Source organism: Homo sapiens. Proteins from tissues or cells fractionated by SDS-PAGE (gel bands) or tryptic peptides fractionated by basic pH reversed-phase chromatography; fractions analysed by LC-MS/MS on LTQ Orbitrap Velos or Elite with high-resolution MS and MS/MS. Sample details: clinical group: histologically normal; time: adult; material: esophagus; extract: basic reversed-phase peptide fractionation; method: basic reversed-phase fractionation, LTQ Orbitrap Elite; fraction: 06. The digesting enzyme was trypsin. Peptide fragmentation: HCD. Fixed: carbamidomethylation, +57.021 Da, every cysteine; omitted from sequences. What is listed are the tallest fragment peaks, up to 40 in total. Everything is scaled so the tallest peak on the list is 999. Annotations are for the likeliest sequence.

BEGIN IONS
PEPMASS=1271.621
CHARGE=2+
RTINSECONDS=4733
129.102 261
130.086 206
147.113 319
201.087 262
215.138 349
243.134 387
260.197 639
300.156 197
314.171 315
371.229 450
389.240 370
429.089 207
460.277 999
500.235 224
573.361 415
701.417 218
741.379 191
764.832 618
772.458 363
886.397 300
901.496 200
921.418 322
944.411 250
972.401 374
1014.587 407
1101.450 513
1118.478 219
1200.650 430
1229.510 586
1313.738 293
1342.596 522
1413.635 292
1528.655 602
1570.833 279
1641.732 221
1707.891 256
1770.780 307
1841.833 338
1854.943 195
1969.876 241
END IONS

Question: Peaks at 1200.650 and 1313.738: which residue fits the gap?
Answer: The separation is 113.088, consistent with leucine or isoleucine (L/I) at residue mass 113.084.

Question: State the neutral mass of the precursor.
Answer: 2541.227 Da = 2 × (m/z − 1.00728).

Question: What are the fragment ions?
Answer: 147.113 -> y1+ +K, 260.197 -> y2+ +L, 389.240 -> y3+ +E, 460.277 -> y4+ +A, 573.361 -> y5+ +I, 701.417 -> y6+ +Q, 772.458 -> y7+ +A, 901.496 -> y8+ +Q[Deamidated], 1014.587 -> y9+ +L, 1200.650 -> y11+ +AD, 1313.738 -> y12+ +I, 1570.833 -> y14+ +EQ, 1707.891 -> y15+ +H, 1854.943 -> y16+ +F, 243.134 -> b2+ +LE, 300.156 -> b3+ +G, 972.401 -> b9+, 1101.450 -> b10+ +E, 1229.510 -> b11+ +Q, 1342.596 -> b12+ +I, 1413.635 -> b13+ +A, 1528.655 -> b14+ +D, 764.832 -> b14++, 1641.732 -> b15+ +L, 1770.780 -> b16+ +Q[Deamidated], 1841.833 -> b17+ +A, 921.418 -> b17++, 1969.876 -> b18+ +Q, 129.102 -> y1-H2O+, 130.086 -> y1-NH3+, 371.229 -> y3-H2O+, 215.138 -> a2+, 944.411 -> a9+, 201.087 -> Q[Deamidated]A internal, 314.171 -> LQ[Deamidated]A internal

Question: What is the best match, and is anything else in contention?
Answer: LEGDASDFHEQIADLQ[Deamidated]AQIAELK, probability 99%

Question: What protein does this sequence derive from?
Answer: Myosin-11 (MYH11, P35749), residues 1060 to 1082.

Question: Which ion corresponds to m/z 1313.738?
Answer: m/z 1313.738, ion y12+, the last 12 residues (IADLQAQIAELK), charge 1+.